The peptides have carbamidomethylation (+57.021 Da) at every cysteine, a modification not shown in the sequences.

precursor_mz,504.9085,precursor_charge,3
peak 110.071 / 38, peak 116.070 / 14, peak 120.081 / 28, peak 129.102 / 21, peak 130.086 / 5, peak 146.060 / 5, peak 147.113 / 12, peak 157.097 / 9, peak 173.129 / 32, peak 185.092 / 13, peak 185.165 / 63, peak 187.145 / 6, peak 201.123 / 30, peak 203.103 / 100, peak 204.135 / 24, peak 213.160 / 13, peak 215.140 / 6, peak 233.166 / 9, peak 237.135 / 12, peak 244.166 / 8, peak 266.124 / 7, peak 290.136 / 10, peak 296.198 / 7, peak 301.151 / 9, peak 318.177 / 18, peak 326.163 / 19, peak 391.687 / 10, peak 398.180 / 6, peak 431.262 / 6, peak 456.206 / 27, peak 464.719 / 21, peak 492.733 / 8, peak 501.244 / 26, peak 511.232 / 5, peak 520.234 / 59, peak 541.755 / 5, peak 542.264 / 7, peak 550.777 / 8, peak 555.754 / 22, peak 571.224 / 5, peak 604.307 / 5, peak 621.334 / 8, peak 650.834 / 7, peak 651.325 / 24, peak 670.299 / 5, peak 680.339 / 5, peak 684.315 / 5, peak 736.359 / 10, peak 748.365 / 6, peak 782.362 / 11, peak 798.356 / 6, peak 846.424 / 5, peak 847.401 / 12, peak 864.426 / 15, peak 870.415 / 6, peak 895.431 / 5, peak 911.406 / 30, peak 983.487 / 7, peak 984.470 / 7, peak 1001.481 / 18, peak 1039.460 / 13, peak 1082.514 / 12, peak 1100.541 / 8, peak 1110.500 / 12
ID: HRLEDMEQALSPS, high
Elemental formula: C62H101N19O23S
Matched intensity: 46%
Bonds covered: 7 of 12
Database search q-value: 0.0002
Source protein: Plasma protease C1 inhibitor (SERPING1, P05155)
Position in protein: 365-377
Protein's organism: Homo sapiens
Measured neutral mass: 1511.704 Da
Stretches of unproven order: H1-D5, P12-S13
Peak labels:
peak 110.071 / 38 imm(H), peak 116.070 / 14 ?, peak 120.081 / 28 ?, peak 129.102 / 21 ?, peak 130.086 / 5 ?, peak 146.060 / 5 ?, peak 147.113 / 12 ?, peak 157.097 / 9 ?, peak 173.129 / 32 internal LS-28, peak 185.092 / 13 y2-18, peak 185.165 / 63 ?, peak 187.145 / 6 ?, peak 201.123 / 30 internal LS, peak 203.103 / 100 y2, peak 204.135 / 24 ?, peak 213.160 / 13 ?, peak 215.140 / 6 ?, peak 233.166 / 9 ?, peak 237.135 / 12 ?, peak 244.166 / 8 ?, peak 266.124 / 7 ?, peak 290.136 / 10 y3, peak 296.198 / 7 ?, peak 301.151 / 9 ?, peak 318.177 / 18 ?, peak 326.163 / 19 b5^2, peak 391.687 / 10 b6^2, peak 398.180 / 6 ?, peak 431.262 / 6 ?, peak 456.206 / 27 b7^2, peak 464.719 / 21 ?, peak 492.733 / 8 ?, peak 501.244 / 26 ?, peak 511.232 / 5 b8-18^2, peak 520.234 / 59 b8^2, peak 541.755 / 5 ?, peak 542.264 / 7 ?, peak 550.777 / 8 ?, peak 555.754 / 22 b9^2, peak 571.224 / 5 ?, peak 604.307 / 5 ?, peak 621.334 / 8 ?, peak 650.834 / 7 ?, peak 651.325 / 24 b5, peak 670.299 / 5 ?, peak 680.339 / 5 ?, peak 684.315 / 5 ?, peak 736.359 / 10 ?, peak 748.365 / 6 ?, peak 782.362 / 11 b6, peak 798.356 / 6 ?, peak 846.424 / 5 ?, peak 847.401 / 12 ?, peak 864.426 / 15 ?, peak 870.415 / 6 ?, peak 895.431 / 5 ?, peak 911.406 / 30 b7, peak 983.487 / 7 ?, peak 984.470 / 7 ?, peak 1001.481 / 18 ?, peak 1039.460 / 13 b8, peak 1082.514 / 12 ?, peak 1100.541 / 8 ?, peak 1110.500 / 12 b9

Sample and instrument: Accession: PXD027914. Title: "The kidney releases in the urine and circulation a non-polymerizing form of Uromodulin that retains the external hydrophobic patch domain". Sampled organism(s): Homo sapiens. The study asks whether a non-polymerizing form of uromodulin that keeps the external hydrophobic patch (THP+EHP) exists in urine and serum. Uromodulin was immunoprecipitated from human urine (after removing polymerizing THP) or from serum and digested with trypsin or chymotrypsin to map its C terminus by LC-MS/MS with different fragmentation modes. Conditions of this sample: material: urine; method: Orbitrap Exploris 480, FAIMS 3 compensation voltages, 180 min gradient. enzyme=trypsin. Dissociation method: HCD.